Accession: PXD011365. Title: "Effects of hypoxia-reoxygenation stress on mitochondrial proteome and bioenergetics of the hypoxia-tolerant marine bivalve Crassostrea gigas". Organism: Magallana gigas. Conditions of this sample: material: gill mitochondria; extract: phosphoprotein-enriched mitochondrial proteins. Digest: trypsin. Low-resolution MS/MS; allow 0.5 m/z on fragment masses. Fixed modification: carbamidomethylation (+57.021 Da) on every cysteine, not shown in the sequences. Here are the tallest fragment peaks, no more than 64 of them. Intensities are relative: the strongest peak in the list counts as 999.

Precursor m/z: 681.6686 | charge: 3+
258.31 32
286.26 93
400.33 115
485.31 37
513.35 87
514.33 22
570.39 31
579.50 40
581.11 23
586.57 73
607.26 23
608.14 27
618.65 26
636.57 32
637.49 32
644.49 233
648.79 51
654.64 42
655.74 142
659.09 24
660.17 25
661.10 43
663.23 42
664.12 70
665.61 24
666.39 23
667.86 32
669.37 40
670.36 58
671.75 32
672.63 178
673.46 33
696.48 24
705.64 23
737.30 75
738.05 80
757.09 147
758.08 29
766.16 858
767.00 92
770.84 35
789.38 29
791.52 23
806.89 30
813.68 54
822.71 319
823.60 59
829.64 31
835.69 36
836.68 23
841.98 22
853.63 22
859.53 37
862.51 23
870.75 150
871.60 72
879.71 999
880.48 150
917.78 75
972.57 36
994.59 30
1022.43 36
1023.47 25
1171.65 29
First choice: VWNLGSNTPNFTLEGHEK
Probability correct: 0.90
Modifications: none
Chemical formula: C91H135N25O29
Calculated mass: 2041.9858 Da
Matched intensity: 53%
Precursor neutral mass: 2041.984 Da
Residues the ladder does not order: S6-T8, P9-K18
Explained peaks: 286.26 [b2]; 400.33 [b3]; 513.35 [b4]; 514.33 [b4 13C]; 570.39 [b5]; 757.09 [y14-18^2]; 766.16 [y14^2]; 822.71 [y15^2]; 870.75 [y16-18^2]; 879.71 [y16^2]; 972.57 [y17^2]; 1171.65 [y10]